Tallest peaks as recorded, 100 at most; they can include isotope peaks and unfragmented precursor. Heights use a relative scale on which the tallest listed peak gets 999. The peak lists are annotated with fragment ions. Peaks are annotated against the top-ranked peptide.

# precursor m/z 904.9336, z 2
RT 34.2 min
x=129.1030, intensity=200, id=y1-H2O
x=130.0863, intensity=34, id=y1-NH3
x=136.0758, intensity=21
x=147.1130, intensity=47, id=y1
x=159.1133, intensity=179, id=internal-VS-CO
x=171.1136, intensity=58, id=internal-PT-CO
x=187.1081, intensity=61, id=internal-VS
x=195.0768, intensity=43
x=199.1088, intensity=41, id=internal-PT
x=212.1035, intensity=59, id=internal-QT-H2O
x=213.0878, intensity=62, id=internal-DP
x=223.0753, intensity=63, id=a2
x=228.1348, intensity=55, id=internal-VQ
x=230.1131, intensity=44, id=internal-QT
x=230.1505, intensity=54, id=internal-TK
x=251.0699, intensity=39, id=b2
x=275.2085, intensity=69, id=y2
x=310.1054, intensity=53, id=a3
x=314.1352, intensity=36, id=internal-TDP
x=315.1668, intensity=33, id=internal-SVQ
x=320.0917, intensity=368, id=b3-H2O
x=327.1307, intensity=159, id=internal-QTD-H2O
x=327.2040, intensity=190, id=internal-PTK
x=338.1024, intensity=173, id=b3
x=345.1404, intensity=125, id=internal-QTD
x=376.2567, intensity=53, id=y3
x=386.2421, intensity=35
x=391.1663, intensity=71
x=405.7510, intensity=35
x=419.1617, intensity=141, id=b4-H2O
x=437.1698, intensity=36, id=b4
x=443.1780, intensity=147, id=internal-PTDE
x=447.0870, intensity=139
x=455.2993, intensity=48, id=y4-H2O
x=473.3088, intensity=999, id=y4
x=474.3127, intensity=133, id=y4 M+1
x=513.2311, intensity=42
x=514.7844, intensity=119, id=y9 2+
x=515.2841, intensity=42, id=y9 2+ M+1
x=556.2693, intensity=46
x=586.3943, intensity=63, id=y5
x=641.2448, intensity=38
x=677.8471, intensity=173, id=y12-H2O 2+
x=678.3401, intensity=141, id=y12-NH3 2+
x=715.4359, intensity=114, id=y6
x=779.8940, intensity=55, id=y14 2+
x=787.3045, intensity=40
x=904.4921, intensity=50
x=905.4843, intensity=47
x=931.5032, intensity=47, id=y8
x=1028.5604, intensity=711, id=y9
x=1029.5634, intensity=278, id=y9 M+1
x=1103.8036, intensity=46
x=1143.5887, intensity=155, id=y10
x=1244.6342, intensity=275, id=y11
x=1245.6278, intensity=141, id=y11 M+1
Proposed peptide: C[+47.9847]VSVQTDPTDEIPTKK
Match probability: 85%
Runners-up: other (15%)
Modified residues: trioxidation on C1 | Elemental formula: C74H125N19O31S | Monoisotopic mass: 1807.8510 Da | Matched intensity: 90% | Backbone bonds with an ion: 13 of 15 | From protein: Protein SON (SON, P18583) | Position in protein: 92-107 | Measured neutral mass: 1807.853 Da

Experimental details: The sample derives from Homo sapiens. Conditions of this sample: strain: Flp-In T-REx HEK293; material: cell lysate; genotype: stable expression of EGFP-CALCOCO1; treatment: bait: EGFP-CALCOCO1; extract: GFP immunoprecipitate. The digesting enzyme was trypsin. Instrument and fragmentation method: Q Exactive, HCD.